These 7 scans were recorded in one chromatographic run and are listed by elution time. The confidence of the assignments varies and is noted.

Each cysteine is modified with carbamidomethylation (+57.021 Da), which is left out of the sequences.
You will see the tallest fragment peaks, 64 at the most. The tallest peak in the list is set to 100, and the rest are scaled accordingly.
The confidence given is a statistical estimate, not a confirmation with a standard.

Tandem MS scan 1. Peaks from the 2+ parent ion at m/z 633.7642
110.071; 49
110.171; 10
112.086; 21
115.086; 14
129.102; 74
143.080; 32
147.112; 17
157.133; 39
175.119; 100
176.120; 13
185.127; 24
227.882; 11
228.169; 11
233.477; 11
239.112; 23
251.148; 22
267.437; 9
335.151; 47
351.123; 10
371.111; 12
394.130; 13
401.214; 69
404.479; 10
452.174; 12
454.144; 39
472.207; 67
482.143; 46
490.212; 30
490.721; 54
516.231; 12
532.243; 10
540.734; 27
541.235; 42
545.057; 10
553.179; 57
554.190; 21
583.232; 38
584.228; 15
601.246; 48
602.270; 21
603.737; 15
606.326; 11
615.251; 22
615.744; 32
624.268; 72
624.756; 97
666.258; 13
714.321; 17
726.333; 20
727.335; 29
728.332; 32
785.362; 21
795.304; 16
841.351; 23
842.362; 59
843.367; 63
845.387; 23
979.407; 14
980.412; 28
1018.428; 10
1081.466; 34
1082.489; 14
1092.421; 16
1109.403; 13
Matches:
* AAADEALEHCR, carrying an aluminium ion in place of three protons (+23.958 Da) at an undetermined site	probable, 90%
Explained peaks: 175.119 y1 | 624.756 precursor-H2O^2 | 472.207 y3 | 553.179 b6 | 110.071 immonium H | 601.246 y4 | 335.151 y2 | 482.143 b5 | 583.232 y4-H2O | 143.080 b2 | 785.362 y6 | 112.086 immonium R-NH3 | 714.321 y5 | 1092.421 b10 | 795.304 b8 | 584.228 y4-NH3 | 115.086 a2 | 176.120 y1 M+1 | 666.258 b7

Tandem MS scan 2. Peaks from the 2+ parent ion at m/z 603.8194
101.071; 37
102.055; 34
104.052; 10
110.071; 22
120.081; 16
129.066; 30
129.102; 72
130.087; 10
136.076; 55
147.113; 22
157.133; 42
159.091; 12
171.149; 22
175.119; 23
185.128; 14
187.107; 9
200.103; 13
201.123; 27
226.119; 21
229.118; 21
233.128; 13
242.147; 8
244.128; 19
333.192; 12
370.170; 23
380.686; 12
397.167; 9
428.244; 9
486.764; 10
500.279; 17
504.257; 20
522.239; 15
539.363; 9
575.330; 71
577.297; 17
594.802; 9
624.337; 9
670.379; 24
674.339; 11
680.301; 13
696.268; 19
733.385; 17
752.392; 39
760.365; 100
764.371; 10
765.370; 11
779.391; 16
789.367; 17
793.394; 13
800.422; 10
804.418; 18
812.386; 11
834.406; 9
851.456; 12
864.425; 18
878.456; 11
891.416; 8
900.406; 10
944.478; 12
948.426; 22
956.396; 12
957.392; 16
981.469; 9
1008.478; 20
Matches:
* EVIALTDM(ox)AAR as its M+1 isotope	uncertain, 55%
* IQSISTDPAFK	outside chance, 15%
More than one peptide fits the precursor and some of the fragments.
Explained peaks, assuming the first: 102.055 a1 | 201.123 a2 | 175.119 y1 | 229.118 b2 | 864.425 y8 | 793.394 y7 | 680.301 y6 | 104.052 immonium M | 800.422 y8-CH4SO | 594.802 precursor-NH3^2

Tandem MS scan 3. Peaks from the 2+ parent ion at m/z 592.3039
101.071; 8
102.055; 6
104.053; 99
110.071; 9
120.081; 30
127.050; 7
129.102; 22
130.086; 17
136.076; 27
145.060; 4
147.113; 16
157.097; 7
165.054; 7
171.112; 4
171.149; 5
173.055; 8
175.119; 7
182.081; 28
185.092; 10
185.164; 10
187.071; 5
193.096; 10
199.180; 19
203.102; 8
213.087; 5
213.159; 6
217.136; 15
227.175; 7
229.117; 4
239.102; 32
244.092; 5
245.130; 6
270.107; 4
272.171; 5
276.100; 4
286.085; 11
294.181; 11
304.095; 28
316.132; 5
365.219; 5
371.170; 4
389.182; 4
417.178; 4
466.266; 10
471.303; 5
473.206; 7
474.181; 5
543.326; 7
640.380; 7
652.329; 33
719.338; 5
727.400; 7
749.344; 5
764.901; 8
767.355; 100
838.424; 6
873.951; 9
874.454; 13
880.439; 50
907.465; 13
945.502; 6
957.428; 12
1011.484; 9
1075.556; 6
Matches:
* LLKEQDFAGY	probable, 85%
Elemental formula: C55H82N12O17
Order taken from the database: K3-D6, F7-A8
Explained peaks: 239.102 y2 | 120.081 immonium F | 182.081 y1 | 136.076 immonium Y | 199.180 a2 | 957.428 y8 | 101.071 immonium Q | 227.175 b2 | 727.400 b6 | 945.502 b8 | 102.055 immonium E

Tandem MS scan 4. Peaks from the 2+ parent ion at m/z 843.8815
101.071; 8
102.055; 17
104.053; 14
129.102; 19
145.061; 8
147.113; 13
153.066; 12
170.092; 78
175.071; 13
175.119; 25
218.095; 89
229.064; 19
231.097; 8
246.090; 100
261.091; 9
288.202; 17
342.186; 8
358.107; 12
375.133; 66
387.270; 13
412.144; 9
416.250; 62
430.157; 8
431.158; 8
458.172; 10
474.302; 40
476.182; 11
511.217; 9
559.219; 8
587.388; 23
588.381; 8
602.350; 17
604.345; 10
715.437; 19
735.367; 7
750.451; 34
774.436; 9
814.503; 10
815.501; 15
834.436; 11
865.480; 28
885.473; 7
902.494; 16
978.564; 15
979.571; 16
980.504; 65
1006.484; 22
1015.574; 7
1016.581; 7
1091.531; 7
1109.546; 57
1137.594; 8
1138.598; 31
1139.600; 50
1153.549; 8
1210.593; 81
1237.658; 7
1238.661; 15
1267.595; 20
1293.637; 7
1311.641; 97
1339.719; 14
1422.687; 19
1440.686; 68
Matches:
* NMETTEDDYLSVIR as its M+1 isotope	probable, 90%
Elemental formula: C70H112N18O28S
Order taken from the database: N1-M2
Explained peaks: 246.090 b2 | 1311.641 y11 | 218.095 a2 | 1210.593 y10 | 1440.686 y12 | 375.133 b3 | 980.504 y8 | 1109.546 y9 | 474.302 y4 | 750.451 y6 | 865.480 y7 | 175.119 y1 | 587.388 y5 | 229.064 b2-NH3 | 288.202 y2 | 102.055 immonium E | 104.053 immonium M | 387.270 y3 | 358.107 b3-NH3 | 476.182 b4 | 458.172 b4-H2O | 261.091 int(ME) | 231.097 int(ET) | 559.219 b5-H2O | 1293.637 y11-H2O | 1091.531 y9-H2O

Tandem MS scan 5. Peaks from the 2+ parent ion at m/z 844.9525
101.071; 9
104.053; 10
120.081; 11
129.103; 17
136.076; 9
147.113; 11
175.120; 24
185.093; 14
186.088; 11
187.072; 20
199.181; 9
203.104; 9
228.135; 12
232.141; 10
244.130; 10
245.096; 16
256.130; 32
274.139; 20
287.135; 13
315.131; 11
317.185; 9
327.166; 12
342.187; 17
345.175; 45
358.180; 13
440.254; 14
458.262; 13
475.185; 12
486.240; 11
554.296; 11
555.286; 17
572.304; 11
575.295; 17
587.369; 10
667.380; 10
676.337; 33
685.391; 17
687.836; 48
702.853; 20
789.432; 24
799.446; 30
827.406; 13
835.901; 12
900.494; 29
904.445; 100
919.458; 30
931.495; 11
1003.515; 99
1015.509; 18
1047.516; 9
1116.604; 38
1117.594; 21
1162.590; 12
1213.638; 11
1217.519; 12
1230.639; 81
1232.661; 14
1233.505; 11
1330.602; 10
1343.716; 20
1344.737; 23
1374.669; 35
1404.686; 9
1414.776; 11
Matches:
* TTAALNLVDLTNTGQR as its M+1 isotope	secure, 99%
Elemental formula: C70H122N22O26
Order taken from the database: N12-Q15
Explained peaks: 904.445 y8 | 1003.515 y9 | 1230.639 y11 | 345.175 b4 | 1116.604 y10 | 676.337 y6 | 256.130 b3-H2O | 789.432 y7 | 175.120 y1 | 1343.716 y12 | 274.139 b3 | 575.295 y5 | 342.187 y3-H2O | 555.286 b6-NH3 | 685.391 b7 | 440.254 b5-H2O | 185.093 b2-H2O | 458.262 b5 | 287.135 int(TGQ) | 228.135 int(LN) | 327.166 b4-H2O | 572.304 b6 | 1414.776 y13 | 186.088 int(GQ) | 554.296 b6-H2O | 1213.638 y11-NH3 | 667.380 b7-H2O | 244.130 int(TAA) | 317.185 a4 | 203.104 b2 | 101.071 immonium Q

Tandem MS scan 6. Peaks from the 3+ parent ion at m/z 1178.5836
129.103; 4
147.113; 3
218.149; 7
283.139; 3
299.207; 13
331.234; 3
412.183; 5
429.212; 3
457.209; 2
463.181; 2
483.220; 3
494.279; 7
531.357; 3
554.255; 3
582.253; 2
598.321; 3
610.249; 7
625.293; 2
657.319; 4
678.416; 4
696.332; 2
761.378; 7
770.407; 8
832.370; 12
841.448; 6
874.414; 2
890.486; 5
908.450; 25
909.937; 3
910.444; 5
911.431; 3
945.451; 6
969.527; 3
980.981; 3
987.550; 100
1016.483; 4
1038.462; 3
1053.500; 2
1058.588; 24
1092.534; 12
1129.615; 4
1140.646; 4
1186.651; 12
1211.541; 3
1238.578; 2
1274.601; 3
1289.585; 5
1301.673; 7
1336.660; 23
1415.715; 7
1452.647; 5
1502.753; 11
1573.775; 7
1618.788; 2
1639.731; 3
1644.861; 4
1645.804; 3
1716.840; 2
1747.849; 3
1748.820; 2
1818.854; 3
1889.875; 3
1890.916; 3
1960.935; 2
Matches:
* KAVPSDYFPSPFPNAEAAAASNN(deam)GAAPPDFSLIAK	secure, 98%
Elemental formula: C161H237N39O51
Order taken from the database: K1-V3, P4-D6, P9-S10, P11-F12, P13-A15, P28-D29, S31-L32
Explained peaks: 987.550 y9 | 908.450 b8 | 1058.588 y10 | 1336.660 b12 | 299.207 b3 | 1186.651 y12 | 1092.534 b10 | 1502.753 y15 | 1573.775 y16 | 1415.715 y14 | 610.249 int(PSDYF) | 218.149 y2 | 1301.673 y13 | 494.279 y9^2 | 761.378 b7 | 945.451 b18^2 | 412.183 int(PNAE) | 910.444 b17^2 M+1 | 890.486 y8 | 678.416 y6 | 657.319 int(PPDFSL) | 1016.483 b20^2 | 129.103 y1-H2O | 1129.615 y11 | 531.357 y5 | 483.220 int(PNAEA) | 980.981 b19^2 | 147.113 y1 | 331.234 y3 | 554.255 int(PNAEAA) | 969.527 y9-H2O | 429.212 int(FPSP) | 909.937 b17^2 | 598.321 b6 | 1747.849 b16 | 1818.854 b17 | 1889.875 b18 | 283.139 int(PNA) | 1960.935 b19 | 1238.578 b25^2 | 874.414 b16^2 | 463.181 int(PSDY) | 457.209 int(PPDF) | 1618.788 b15

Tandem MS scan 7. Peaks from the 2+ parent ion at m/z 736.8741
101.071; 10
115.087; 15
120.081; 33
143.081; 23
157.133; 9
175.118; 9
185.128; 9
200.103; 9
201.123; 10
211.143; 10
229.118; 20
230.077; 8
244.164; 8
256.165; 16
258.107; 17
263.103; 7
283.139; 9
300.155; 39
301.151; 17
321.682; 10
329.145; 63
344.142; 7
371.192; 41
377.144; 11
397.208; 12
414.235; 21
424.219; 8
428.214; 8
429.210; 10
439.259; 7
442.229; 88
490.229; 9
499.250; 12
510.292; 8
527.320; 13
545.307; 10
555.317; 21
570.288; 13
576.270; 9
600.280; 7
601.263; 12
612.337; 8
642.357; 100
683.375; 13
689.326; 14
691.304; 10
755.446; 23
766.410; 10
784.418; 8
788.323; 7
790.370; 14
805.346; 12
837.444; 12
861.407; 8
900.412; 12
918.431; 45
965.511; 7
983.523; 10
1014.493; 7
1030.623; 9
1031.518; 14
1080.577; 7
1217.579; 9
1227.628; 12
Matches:
* DAAALIGTAEYLQH	probable, 90%
Elemental formula: C65H101N17O22
Order taken from the database: D1-A3, T8-A9, E10-H14
Explained peaks: 442.229 b5 | 329.145 b4 | 918.431 y8 | 555.317 b6 | 414.235 a5 | 258.107 b3 | 301.151 a4 | 256.165 int(AAL) | 689.326 y5 | 1031.518 y9 | 527.320 a6 | 900.412 y8-H2O | 101.071 immonium Q | 766.410 b9-H2O | 424.219 b5-H2O | 612.337 b7 | 784.418 b9 | 861.407 y7 | 1014.493 y9-NH3

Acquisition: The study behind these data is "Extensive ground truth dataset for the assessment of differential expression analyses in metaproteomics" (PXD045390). Digestion protease: trypsin. How were the spectra acquired? On Orbitrap Exploris 480, using HCD.